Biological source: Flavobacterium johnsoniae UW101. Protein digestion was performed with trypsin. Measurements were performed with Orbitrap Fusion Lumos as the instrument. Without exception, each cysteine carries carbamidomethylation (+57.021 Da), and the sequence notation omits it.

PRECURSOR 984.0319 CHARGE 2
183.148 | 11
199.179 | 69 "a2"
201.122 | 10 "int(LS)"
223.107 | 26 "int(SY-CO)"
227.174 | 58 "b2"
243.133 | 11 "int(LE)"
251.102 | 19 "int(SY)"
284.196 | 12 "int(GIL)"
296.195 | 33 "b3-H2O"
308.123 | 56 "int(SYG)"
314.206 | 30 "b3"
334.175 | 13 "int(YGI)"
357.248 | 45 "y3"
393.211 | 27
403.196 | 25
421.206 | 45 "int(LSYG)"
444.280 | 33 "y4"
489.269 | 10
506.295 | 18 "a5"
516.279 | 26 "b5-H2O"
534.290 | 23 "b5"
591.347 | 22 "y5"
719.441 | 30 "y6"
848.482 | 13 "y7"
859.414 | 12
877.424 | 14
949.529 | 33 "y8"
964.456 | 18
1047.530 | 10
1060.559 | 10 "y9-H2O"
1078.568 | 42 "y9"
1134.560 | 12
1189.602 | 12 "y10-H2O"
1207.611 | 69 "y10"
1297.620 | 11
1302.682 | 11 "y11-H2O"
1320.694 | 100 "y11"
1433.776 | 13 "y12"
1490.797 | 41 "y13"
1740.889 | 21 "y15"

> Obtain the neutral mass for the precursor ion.
Applying (m/z − 1.00728) × 2 yields 1966.049 Da.

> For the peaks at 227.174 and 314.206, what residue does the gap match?
Here the gap is 87.032, a match for serine (S) with its residue mass of 87.032.

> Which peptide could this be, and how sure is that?
1) ILSYGILEETEKFSPIK: confident, 99%